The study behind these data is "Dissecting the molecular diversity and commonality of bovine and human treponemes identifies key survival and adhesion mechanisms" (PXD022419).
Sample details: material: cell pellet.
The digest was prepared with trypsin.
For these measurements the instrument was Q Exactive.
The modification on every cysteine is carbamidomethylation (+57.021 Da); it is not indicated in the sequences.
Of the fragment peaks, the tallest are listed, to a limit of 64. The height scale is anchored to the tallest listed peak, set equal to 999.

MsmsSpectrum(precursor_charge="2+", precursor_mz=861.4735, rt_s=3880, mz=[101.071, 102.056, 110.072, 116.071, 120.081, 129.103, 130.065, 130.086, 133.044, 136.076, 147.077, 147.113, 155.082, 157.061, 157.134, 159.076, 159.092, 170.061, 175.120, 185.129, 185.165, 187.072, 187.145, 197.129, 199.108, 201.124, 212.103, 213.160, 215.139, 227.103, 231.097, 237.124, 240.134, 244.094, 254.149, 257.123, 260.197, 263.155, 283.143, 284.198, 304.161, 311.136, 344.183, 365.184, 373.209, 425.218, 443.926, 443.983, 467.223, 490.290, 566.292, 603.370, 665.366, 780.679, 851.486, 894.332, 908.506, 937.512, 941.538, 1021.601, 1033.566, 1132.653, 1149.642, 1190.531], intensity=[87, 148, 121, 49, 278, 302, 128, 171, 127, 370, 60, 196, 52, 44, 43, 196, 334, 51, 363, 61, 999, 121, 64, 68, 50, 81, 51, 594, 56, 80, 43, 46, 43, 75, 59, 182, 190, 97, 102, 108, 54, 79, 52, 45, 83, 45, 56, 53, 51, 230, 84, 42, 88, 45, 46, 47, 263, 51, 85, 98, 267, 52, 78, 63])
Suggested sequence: VIASSDQLGTFITEIK
Assignment confidence: very high
Modified residues: none | Molecular formula: C77H128N18O26 | Calculated monoisotopic mass: 1720.9247 Da | Mass error: +4.5 ppm | Share of listed intensity explained: 47% | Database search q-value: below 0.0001 | Protein match: Methyl-accepting transducer domain-containing protein (HMPREF9195_01856, A0AA87NRM8) | Residues: 442-457 | Residues whose order the peaks leave open: V1-I2, S4-D6, T10-F11, T13-E14
Assignments: 185.165 a2, 213.160 b2, 129.103 y1-H2O, 120.081 Imm-F, 908.506 y8, 490.290 y4, 147.113 y1, 260.197 y2, 130.086 y1-NH3, 102.056 Imm-E, 284.198 b3, 1021.601 y9, 101.071 Imm-Q, 1149.642 y10, 344.183 ITE internal, 851.486 y7, 603.370 y5